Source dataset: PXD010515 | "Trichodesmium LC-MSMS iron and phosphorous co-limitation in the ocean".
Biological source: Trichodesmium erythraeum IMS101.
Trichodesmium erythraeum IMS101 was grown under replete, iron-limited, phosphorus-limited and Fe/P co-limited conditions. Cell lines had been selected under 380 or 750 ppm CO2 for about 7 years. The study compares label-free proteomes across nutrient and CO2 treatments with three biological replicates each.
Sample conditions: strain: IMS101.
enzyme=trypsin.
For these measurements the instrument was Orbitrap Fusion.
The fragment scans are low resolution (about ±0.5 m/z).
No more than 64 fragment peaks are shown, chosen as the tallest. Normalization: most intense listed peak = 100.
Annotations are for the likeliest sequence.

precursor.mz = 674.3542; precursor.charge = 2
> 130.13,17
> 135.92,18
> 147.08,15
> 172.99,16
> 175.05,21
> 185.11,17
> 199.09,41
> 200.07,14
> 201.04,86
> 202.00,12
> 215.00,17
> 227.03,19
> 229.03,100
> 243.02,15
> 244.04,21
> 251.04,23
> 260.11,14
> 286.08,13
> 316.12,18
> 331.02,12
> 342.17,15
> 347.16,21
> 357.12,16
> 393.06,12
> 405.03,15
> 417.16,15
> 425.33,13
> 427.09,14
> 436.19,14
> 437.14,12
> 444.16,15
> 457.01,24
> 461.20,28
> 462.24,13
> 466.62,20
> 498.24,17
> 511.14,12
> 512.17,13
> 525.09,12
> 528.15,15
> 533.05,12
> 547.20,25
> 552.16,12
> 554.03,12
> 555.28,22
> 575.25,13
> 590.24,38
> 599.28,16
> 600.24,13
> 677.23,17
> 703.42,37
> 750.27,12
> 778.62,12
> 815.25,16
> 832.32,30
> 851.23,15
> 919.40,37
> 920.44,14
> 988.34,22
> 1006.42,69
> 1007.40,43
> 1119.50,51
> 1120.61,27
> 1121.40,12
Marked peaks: 147.08 [y1 +K], 260.11 [y2 +L], 347.16 [y3 +S], 461.20 [y4 +N], 590.24 [y5 +E], 703.42 [y6 +L], 832.32 [y7 +E], 919.40 [y8 +S], 1006.42 [y9 +S], 1119.50 [y10 +I], 229.03 [b2 +VE], 342.17 [b3 +I], 444.16 [y4-NH3], 498.24 [b5-H2O], 201.04 [a2], 920.44 [y8 iso1], 1007.40 [y9 iso1], 1120.61 [y10 iso1]
Best hit: VEISSELENSLK
P(correct): 99%
Modifications: none | Matched intensity: 47% | Observed mass: 1346.694 Da | Order not fixed by the main ion series: V1-E2